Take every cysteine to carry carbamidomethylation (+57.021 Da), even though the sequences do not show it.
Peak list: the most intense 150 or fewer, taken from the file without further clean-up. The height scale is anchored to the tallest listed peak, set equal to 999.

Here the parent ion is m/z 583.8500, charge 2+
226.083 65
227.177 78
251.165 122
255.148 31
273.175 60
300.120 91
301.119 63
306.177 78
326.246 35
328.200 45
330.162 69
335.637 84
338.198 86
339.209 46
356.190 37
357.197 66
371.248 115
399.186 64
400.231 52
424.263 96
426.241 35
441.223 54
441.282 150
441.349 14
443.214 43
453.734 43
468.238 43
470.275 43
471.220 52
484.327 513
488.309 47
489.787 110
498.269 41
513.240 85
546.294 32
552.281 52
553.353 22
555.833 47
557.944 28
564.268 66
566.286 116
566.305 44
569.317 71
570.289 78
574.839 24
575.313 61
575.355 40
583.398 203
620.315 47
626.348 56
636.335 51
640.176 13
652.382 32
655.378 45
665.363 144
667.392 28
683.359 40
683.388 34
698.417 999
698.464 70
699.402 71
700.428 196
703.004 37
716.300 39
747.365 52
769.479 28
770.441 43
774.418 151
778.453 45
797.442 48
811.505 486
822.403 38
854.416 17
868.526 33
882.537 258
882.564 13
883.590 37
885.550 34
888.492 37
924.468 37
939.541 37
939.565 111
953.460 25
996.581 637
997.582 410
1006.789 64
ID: GLGGAIDVIVPR, secure, 99%
PTMs: none; Intensity explained: 50%; Cleavages seen: 6 of 11; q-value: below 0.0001; Protein: Gamma-glutamyl phosphate reductase (proA, Q57B47); Measured neutral mass: 1165.685 Da; Order not shown by the fragments: G1-L2, D7-V8, I9-R12
Fragment assignments:
y6 698.417
y10 996.581
y4 484.327
y7 811.505
y10 isotope 997.582
y8 882.537
b8-H2O 665.363
b7-H2O 566.286
y9 939.565
y10-H2O^2+ 489.787
a8 655.378
b9-H2O 778.453
y9^2+ 470.275
b8 683.359
b5 356.190
y2-NH3 255.148
parent-H2O^2+ 574.839

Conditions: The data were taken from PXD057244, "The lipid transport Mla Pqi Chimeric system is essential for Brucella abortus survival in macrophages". Sample from Brucella abortus. Conditions of this sample: material: cell lysate; extract: Strep-tag affinity pull-down of MpcA (MagStrep XT beads). The proteins were cleaved with trypsin. Instrument | timsTOF Pro.